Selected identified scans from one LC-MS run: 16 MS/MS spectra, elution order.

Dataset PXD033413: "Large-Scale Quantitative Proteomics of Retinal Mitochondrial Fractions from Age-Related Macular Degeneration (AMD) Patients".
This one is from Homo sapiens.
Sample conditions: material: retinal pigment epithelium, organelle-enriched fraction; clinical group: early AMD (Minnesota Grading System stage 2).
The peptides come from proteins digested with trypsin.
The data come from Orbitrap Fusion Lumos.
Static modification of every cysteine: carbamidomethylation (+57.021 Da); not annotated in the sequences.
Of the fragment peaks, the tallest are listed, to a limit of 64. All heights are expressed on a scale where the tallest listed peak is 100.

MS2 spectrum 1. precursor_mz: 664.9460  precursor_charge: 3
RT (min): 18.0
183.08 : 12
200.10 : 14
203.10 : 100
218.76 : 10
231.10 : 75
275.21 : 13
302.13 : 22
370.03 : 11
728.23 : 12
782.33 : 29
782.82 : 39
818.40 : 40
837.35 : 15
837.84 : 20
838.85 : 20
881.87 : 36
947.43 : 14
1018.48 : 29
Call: TEAQGEEDDAEGQDQDKK
Certainty: 90%
Alternative assignments: nothing close
Modified residues: none; Mass error: -1.5 ppm; Intensity explained: 85%
Peaks accounted for:
200.10 internal-AQ
203.10 a2
231.10 b2
275.21 y2
302.13 b3
782.33 y14++
782.82 y14++ isotope
818.40 y7
837.35 y15-H2O++
837.84 y15-NH3++
881.87 y16++
1018.48 y9

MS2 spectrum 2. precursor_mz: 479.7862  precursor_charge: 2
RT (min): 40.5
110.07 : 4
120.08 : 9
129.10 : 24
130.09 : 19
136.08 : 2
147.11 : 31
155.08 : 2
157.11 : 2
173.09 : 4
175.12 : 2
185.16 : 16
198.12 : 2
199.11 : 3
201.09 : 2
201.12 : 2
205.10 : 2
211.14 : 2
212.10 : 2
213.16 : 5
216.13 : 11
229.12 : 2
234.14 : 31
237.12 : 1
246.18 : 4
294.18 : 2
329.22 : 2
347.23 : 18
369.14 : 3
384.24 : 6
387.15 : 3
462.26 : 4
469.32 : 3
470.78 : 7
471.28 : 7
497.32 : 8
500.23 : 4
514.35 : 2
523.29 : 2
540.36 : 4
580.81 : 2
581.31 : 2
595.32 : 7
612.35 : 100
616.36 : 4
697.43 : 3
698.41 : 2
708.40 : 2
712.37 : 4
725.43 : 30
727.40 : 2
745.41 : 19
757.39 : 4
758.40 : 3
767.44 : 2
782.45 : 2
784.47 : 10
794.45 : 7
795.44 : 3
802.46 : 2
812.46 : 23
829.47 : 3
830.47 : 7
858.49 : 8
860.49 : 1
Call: RNLLDLSK
Certainty: 99%
Alternative assignments: nothing close
Modified residues: none; Mass error: -3.0 ppm; Intensity explained: 70%
Peaks accounted for:
129.10 y1-H2O
130.09 y1-NH3
147.11 y1
201.12 internal-LS
216.13 y2-H2O
229.12 internal-LD
234.14 y2
329.22 y3-H2O
347.23 y3
384.24 b3
462.26 y4
469.32 a4
470.78 p-H2O++
471.28 p-NH3++
497.32 b4
595.32 b5-NH3
612.35 b5
697.43 a6
708.40 b6-NH3
725.43 b6
784.47 a7
794.45 b7-H2O
795.44 b7-NH3
802.46 y7
812.46 b7

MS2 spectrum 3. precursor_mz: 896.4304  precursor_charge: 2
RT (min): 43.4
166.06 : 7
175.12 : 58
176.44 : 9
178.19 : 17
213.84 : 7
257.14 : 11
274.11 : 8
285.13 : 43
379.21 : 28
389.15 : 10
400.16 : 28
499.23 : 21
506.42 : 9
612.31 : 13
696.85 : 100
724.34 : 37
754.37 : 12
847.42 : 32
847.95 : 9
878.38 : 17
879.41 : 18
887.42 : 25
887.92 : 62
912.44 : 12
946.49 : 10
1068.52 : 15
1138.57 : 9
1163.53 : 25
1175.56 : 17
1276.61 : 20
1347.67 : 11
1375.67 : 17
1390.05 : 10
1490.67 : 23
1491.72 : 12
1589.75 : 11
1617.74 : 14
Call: FHDVLGNERPSAYMR
Certainty: 99%
Alternative assignments: nothing close
Modified residues: none; Mass error: -3.3 ppm; Intensity explained: 65%
Peaks accounted for:
175.12 y1
257.14 a2
285.13 b2
400.16 b3
499.23 b4
612.31 b5
696.85 y12++
724.34 y6
754.37 y13++
887.42 p-H2O++
887.92 p-NH3++
1068.52 b9
1163.53 y10-NH3
1276.61 y11-NH3
1375.67 y12-NH3
1589.75 a14
1617.74 b14

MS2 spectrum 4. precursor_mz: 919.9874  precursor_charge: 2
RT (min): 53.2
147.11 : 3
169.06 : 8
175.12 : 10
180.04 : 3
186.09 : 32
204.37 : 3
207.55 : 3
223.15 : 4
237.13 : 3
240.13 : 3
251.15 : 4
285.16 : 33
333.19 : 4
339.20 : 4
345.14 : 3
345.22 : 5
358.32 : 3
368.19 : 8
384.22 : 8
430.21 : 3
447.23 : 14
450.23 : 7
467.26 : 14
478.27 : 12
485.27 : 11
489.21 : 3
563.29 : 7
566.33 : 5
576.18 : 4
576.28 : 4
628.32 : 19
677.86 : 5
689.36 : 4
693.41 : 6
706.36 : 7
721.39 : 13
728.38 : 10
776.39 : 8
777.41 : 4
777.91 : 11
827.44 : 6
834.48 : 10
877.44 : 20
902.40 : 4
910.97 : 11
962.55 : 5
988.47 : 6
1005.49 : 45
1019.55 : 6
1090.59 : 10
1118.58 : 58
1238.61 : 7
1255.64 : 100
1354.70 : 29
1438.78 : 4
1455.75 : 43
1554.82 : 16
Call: GQVVTVHLQTSLENGTR
Certainty: 99%
Alternative assignments: nothing close
Modified residues: none; Mass error: -2.4 ppm; Intensity explained: 85%
Peaks accounted for:
169.06 b2-NH3
175.12 y1
186.09 b2
223.15 internal-HL-CO
237.13 internal-VH
251.15 internal-HL
285.16 b3
333.19 y3
384.22 b4
430.21 y4-NH3
447.23 y4
467.26 b5-H2O
485.27 b5
566.33 b6-H2O
576.28 y5
628.32 y11++
677.86 y12++
689.36 y6
693.41 a7
721.39 b7
728.38 y13++
776.39 y7
777.91 y14++
827.44 y15++
834.48 b8
877.44 y8
910.97 p-H2O++
962.55 b9
988.47 y9-NH3
1005.49 y9
1118.58 y10
1238.61 y11-NH3
1255.64 y11
1354.70 y12
1455.75 y13
1554.82 y14

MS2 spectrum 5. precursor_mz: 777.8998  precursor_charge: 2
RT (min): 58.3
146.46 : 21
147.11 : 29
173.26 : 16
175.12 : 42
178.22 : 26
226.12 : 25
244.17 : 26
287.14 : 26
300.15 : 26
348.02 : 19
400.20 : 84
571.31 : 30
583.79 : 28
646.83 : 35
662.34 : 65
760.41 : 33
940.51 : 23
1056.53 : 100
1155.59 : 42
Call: VYHVGSHIPGWFR
Certainty: 90%
Alternative assignments: nothing close
Modified residues: none; Mass error: -2.6 ppm; Intensity explained: 53%
Peaks accounted for:
175.12 y1
400.20 b3
646.83 y11++
662.34 y5
1056.53 y9
1155.59 y10

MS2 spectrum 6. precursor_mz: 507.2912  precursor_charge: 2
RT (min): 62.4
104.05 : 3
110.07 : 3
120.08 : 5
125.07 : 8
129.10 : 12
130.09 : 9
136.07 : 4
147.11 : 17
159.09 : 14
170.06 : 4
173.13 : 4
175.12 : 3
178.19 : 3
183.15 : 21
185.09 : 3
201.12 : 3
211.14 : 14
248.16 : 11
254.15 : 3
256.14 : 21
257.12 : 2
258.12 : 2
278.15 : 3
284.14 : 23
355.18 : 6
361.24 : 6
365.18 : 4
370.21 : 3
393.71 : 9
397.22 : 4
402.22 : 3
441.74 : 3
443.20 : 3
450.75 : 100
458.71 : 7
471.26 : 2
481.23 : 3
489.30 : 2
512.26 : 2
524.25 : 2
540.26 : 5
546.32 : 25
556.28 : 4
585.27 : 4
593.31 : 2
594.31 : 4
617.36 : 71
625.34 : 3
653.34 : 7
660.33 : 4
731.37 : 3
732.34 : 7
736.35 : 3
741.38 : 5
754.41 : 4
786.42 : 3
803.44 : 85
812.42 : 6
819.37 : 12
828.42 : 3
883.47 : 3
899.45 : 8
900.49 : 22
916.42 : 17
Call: LPWAGQLTK
Certainty: 99%
Alternative assignments: nothing close
Modified residues: none; Mass error: -2.7 ppm; Intensity explained: 76%
Peaks accounted for:
129.10 y1-H2O
130.09 y1-NH3
147.11 y1
159.09 immonium W
183.15 a2
211.14 b2
248.16 y2
256.14 internal-PW-CO
257.12 internal-AGQ
258.12 internal-WA
284.14 internal-PW
355.18 internal-PWA
361.24 y3
370.21 internal-AGQL
393.71 y7-NH3++
397.22 b3
402.22 y7++
441.74 y8-H2O++
443.20 internal-WAGQ
450.75 y8++
489.30 y4
540.26 internal-PWAGQ
546.32 y5
617.36 y6
625.34 a6
653.34 b6
803.44 y7
883.47 y8-NH3
900.49 y8

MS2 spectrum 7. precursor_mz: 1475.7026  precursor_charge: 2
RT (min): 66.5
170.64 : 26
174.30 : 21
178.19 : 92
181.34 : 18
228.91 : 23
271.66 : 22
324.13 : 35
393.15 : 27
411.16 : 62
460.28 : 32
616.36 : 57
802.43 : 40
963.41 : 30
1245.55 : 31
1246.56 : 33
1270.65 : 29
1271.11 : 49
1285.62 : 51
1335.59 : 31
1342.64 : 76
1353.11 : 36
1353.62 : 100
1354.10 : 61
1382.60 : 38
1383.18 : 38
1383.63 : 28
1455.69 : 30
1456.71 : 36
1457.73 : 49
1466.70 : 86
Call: EGHSPEGSTVTYHLLGPQEEGEGVVDVK
Certainty: 90%
Alternative assignments: nothing close
Modified residues: none; Mass error: -2.9 ppm; Intensity explained: 49%
Peaks accounted for:
324.13 b3
393.15 b4-H2O
411.16 b4
460.28 y4
616.36 y6
802.43 y8
963.41 b10-H2O
1245.55 b12
1270.65 y24++
1285.62 y12
1342.64 y13
1353.11 b26++
1382.60 b13
1466.70 p-H2O++

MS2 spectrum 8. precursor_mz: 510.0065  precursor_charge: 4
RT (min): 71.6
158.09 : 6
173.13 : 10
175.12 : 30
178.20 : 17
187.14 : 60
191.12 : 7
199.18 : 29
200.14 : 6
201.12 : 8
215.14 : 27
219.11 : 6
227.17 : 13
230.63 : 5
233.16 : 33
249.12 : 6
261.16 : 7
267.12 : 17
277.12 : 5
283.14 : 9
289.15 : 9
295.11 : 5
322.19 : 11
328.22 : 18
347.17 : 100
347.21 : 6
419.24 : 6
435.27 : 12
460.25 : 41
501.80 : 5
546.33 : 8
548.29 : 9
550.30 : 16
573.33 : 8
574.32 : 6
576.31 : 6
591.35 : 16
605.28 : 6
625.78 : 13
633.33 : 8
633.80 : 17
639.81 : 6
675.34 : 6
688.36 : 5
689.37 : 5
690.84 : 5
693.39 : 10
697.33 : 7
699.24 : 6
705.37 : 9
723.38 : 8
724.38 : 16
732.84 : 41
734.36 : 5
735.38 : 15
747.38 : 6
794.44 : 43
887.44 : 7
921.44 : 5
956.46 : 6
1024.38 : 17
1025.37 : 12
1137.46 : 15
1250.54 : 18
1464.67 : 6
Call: TILLSTHHMDEADLLGDR
Certainty: 90%
Alternative assignments: nothing close
Modified residues: none; Mass error: -1.4 ppm; Intensity explained: 39%
Peaks accounted for:
158.09 y1-NH3
175.12 y1
187.14 a2
215.14 b2
230.63 y4++
328.22 b3
347.17 y3
460.25 y4
573.33 y5
639.81 b11++
688.36 y6
732.84 b13++
1464.67 b13

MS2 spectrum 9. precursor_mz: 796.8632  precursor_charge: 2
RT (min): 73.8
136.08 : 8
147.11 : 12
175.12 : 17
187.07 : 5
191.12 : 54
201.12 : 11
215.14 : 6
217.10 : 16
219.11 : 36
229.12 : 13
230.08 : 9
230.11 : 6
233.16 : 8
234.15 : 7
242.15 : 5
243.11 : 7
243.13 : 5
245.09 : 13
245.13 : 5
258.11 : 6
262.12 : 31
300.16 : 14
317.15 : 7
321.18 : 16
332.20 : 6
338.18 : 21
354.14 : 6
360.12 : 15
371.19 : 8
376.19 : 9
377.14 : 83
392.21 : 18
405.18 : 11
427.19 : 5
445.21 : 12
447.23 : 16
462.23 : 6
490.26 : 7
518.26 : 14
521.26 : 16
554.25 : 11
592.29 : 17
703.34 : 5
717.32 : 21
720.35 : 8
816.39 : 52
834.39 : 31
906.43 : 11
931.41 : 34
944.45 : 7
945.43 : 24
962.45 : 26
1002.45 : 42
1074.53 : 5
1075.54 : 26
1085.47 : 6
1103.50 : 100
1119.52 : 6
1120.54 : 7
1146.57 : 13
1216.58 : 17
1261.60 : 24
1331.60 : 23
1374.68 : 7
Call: FNDITADVYSEYR
Certainty: 99%
Alternative assignments: nothing close
Modified residues: none; Mass error: -2.3 ppm; Intensity explained: 49%
Peaks accounted for:
136.08 immonium Y
175.12 y1
187.07 internal-AD
201.12 internal-DI-CO
215.14 internal-IT
229.12 internal-DI
230.08 internal-ND
245.09 b2-NH3
262.12 b2
338.18 y2
360.12 b3-NH3
377.14 b3
554.25 y4
717.32 y5
816.39 y6
931.41 y7
1002.45 y8
1103.50 y9
1216.58 y10
1331.60 y11
Likely also present: AFLDALQNQAEASSK [z=2] - y1 147.11, b2 219.11, y2 234.15, y3 321.18, b3 332.20, y4 392.21, b4 447.23, b5 518.26, y5 521.26, y6 592.29, y7 720.35, y8 834.39, y9 962.45, y10 1075.54, y11 1146.57, y12 1261.60, y13 1374.68

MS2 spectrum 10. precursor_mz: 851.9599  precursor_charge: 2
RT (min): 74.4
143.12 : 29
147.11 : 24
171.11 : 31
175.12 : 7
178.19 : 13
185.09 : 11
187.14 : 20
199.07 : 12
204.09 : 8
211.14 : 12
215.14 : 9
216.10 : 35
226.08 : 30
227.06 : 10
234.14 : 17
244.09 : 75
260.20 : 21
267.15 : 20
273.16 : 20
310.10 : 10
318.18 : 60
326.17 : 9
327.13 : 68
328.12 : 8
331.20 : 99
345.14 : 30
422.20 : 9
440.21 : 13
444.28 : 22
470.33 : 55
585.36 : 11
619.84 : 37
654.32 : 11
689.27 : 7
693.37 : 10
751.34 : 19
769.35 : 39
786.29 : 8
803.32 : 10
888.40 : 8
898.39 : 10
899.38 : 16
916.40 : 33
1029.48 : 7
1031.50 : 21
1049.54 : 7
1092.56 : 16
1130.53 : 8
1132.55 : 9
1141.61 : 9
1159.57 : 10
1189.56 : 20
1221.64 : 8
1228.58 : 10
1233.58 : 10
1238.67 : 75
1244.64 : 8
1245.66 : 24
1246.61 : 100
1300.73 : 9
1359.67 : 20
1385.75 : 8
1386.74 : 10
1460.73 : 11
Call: AVFFPGNQEKDPLLK
Certainty: 99%
Alternative assignments: nothing close
Modified residues: none; Mass error: -2.2 ppm; Intensity explained: 30%
Peaks accounted for:
143.12 a2
147.11 y1
171.11 b2
260.20 y2
318.18 b3
326.17 internal-DPL
470.33 y4
585.36 y5
619.84 y11++
654.32 internal-PGNQEK
693.37 y12++
1141.61 y10
1221.64 y11-NH3
1233.58 b11
1238.67 y11
1385.75 y12
1386.74 y12 isotope

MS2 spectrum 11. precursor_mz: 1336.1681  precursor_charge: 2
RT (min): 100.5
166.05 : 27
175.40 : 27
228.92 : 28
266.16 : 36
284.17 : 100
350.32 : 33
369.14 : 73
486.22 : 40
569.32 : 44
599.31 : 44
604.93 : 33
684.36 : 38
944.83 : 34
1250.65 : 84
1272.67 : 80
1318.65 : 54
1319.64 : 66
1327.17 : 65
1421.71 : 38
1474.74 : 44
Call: EQEVLIDEQLHSPEGLAVDWVHK
Certainty: 90%
Alternative assignments: nothing close
Modified residues: none; Mass error: -2.7 ppm; Intensity explained: 61%
Peaks accounted for:
266.16 y2-H2O
284.17 y2
369.14 b3-H2O
486.22 b4
569.32 y4
599.31 b5
684.36 y5
1250.65 y11
1327.17 p-H2O++
1421.71 b12
1474.74 y13

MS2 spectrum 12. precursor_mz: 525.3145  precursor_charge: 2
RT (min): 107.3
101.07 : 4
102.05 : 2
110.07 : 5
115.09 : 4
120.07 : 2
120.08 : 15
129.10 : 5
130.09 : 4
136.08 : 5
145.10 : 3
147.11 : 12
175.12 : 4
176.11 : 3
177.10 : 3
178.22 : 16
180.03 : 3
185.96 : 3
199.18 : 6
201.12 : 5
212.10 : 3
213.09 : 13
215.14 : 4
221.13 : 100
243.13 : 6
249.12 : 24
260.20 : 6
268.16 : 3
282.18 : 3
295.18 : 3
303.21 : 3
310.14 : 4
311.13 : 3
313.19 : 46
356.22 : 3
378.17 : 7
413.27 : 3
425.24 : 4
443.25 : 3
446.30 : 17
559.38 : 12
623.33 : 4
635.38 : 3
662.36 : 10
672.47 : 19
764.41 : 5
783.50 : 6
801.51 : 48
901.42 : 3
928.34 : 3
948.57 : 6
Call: TFELISVIK
Certainty: 99%
Alternative assignments: nothing close
Modified residues: none; Mass error: -2.3 ppm; Intensity explained: 64%
Peaks accounted for:
102.05 immonium E
120.08 immonium F
129.10 y1-H2O
130.09 y1-NH3
147.11 y1
201.12 internal-IS
215.14 y4-NH3++
221.13 a2
243.13 internal-EL
249.12 b2
260.20 y2
356.22 internal-ELI
378.17 b3
413.27 internal-LISV
443.25 internal-ELIS
446.30 y4
559.38 y5
672.47 y6
783.50 y7-H2O
801.51 y7
948.57 y8

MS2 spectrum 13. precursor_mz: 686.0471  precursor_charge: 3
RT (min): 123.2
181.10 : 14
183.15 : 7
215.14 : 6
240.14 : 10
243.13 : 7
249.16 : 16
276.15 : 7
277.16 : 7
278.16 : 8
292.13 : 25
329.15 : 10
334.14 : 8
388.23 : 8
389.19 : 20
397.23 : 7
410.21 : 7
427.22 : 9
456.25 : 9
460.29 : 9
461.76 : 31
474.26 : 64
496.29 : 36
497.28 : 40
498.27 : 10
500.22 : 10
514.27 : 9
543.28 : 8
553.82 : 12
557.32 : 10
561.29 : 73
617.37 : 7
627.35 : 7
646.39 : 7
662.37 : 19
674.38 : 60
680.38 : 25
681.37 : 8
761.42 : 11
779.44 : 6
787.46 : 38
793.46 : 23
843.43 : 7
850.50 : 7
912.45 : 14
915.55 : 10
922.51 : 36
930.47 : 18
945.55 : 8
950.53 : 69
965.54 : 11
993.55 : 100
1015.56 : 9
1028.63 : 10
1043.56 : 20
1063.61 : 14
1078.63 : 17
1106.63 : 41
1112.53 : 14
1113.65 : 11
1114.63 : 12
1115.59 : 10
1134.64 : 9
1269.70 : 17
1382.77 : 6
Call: REPIPSLEAIYLLSPTEK
Certainty: 99%
Alternative assignments: nothing close
Modified residues: none; Mass error: -2.8 ppm; Intensity explained: 70%
Peaks accounted for:
240.14 b4-NH3++
249.16 internal-IY-CO
276.15 y2
277.16 internal-IY
388.23 b7-H2O++
397.23 b7++
427.22 internal-PSLE
456.25 y4-H2O
461.76 b8++
474.26 y4
496.29 b4
497.28 b9++
543.28 y5-H2O
553.82 b10++
561.29 y5
662.37 b6-H2O
674.38 y6
680.38 b6
787.46 y7
793.46 b7
922.51 b8
950.53 y8
965.54 a9
993.55 b9
1063.61 y9
1078.63 a10
1106.63 b10
1134.64 y10
1269.70 b11
1382.77 b12

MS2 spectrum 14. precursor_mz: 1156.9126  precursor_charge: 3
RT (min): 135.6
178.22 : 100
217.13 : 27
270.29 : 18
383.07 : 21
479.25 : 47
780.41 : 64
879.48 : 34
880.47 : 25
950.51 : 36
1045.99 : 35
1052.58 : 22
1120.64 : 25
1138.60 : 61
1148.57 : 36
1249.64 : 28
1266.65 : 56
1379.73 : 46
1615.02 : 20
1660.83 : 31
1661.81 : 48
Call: [Gln->pyro-Glu]-QIPFPSGTPLHANSMVSENVIQSTAVTTVSSGTK
Certainty: 90%
Alternative assignments: nothing close
Modified residues: cyclisation to pyroglutamate on the N-terminus; Mass error: -2.4 ppm; Intensity explained: 58%
Peaks accounted for:
479.25 y5
780.41 y8
879.48 y9
950.51 y10
1138.60 y12
1249.64 y13-NH3
1266.65 y13
1379.73 y14
1660.83 b16
1661.81 b33++

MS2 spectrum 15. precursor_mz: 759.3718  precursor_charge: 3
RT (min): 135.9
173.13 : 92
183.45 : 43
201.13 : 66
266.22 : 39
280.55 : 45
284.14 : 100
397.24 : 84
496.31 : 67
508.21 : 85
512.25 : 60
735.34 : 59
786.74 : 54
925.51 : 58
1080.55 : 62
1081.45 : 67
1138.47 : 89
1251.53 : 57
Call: SILTVPWVELGGECNINCSK
Certainty: 90%
Alternative assignments: nothing close
Modified residues: only the fixed ones; Mass error: -1.8 ppm; Intensity explained: 64%
Peaks accounted for:
173.13 a2
201.13 b2
397.24 b4-H2O
496.31 b5-H2O
508.21 y4
512.25 internal-PWVE
735.34 y6
1081.45 y9
1138.47 y10
1251.53 y11

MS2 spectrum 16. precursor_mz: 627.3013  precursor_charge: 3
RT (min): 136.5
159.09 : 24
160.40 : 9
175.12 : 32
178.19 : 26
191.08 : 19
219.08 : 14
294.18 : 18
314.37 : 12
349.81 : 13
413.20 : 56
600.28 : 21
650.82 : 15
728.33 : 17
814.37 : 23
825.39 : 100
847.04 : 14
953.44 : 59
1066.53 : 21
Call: DGWQDIVIGAPQYFDR
Certainty: 90%
Alternative assignments: nothing close
Modified residues: none; Mass error: -4.2 ppm; Intensity explained: 71%
Peaks accounted for:
159.09 immonium W
175.12 y1
413.20 y6++
600.28 y4
728.33 y5
814.37 b7
825.39 y6
953.44 y8
1066.53 y9